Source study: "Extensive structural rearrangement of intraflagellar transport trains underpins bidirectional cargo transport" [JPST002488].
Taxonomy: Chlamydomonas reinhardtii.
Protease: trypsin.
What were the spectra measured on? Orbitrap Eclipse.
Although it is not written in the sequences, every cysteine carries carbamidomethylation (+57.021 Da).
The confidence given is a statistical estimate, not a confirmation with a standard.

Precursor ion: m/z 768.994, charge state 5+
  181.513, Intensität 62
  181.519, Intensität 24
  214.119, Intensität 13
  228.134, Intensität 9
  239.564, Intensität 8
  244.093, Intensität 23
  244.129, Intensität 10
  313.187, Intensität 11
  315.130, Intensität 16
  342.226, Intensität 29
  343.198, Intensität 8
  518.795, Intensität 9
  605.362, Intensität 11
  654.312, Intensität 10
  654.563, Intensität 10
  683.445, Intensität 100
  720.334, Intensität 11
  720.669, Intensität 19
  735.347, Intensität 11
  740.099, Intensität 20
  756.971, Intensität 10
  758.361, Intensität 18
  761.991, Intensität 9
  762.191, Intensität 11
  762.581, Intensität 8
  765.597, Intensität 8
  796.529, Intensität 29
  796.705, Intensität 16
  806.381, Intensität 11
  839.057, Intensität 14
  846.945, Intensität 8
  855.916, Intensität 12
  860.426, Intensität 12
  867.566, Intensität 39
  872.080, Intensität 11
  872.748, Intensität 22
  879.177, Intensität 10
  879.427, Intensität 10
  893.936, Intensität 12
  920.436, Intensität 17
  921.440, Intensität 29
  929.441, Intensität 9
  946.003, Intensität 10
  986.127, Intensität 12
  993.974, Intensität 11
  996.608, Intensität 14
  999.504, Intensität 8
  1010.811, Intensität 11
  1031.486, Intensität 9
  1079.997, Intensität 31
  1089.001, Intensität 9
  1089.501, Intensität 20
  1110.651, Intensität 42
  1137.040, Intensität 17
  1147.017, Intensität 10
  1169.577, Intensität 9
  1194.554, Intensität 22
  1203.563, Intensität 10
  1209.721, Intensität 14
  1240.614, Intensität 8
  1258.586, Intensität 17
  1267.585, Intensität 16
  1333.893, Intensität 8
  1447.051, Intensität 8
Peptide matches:
1. LQTDRLDLVYCHDVEFGDLDQVVNEALPALAALK | probable
Mods: only the fixed ones | Chemical formula: C170H270N44O55S | Monoisotopic mass: 3839.9404 Da | Protein match: NADP-dependent oxidoreductase domain-containing protein (CHLRE_14g630400v5, A0A2K3CYM5) | Protein positions: 121-154 | Observed mass: 3839.934 Da | Residues whose order the peaks leave open: L1-T3, D4-E15, F16-G17, L19-V22, P28-K34
Fragment ions:
  181.513, Intensität 62 [?]
  181.519, Intensität 24 [?]
  214.119, Intensität 13 [int(VN)]
  228.134, Intensität 9 [int(QV)]
  239.564, Intensität 8 [?]
  244.093, Intensität 23 [int(DQ)]
  244.129, Intensität 10 [?]
  313.187, Intensität 11 [int(VVN)]
  315.130, Intensität 16 [int(NEA)]
  342.226, Intensität 29 [y7++]
  343.198, Intensität 8 [b3+]
  518.795, Intensität 9 [b9-H2O++]
  605.362, Intensität 11 [y12++]
  654.312, Intensität 10 [?]
  654.563, Intensität 10 [?]
  683.445, Intensität 100 [y7+]
  720.334, Intensität 11 [?]
  720.669, Intensität 19 [?]
  735.347, Intensität 11 [?]
  740.099, Intensität 20 [?]
  756.971, Intensität 10 [?]
  758.361, Intensität 18 [?]
  761.991, Intensität 9 [?]
  762.191, Intensität 11 [?]
  762.581, Intensität 8 [?]
  765.597, Intensität 8 [precursor-NH3^5]
  796.529, Intensität 29 [y8+]
  796.705, Intensität 16 [?]
  806.381, Intensität 11 [b13-H2O++]
  839.057, Intensität 14 [?]
  846.945, Intensität 8 [?]
  855.916, Intensität 12 [b14-H2O++]
  860.426, Intensität 12 [?]
  867.566, Intensität 39 [y9+]
  872.080, Intensität 11 [?]
  872.748, Intensität 22 [?]
  879.177, Intensität 10 [?]
  879.427, Intensität 10 [?]
  893.936, Intensität 12 [?]
  920.436, Intensität 17 [b15-H2O++]
  921.440, Intensität 29 [?]
  929.441, Intensität 9 [b15++]
  946.003, Intensität 10 [?]
  986.127, Intensität 12 [?]
  993.974, Intensität 11 [b16-H2O++]
  996.608, Intensität 14 [y10+]
  999.504, Intensität 8 [?]
  1010.811, Intensität 11 [?]
  1031.486, Intensität 9 [b17++]
  1079.997, Intensität 31 [b18-H2O++]
  1089.001, Intensität 9 [b18++]
  1089.501, Intensität 20 [b18++ isotope]
  1110.651, Intensität 42 [y11+]
  1137.040, Intensität 17 [b19-NH3++]
  1147.017, Intensität 10 [?]
  1169.577, Intensität 9 [?]
  1194.554, Intensität 22 [b20-NH3++]
  1203.563, Intensität 10 [?]
  1209.721, Intensität 14 [y12+]
  1240.614, Intensität 8 [?]
  1258.586, Intensität 17 [?]
  1267.585, Intensität 16 [?]
  1333.893, Intensität 8 [?]
  1447.051, Intensität 8 [?]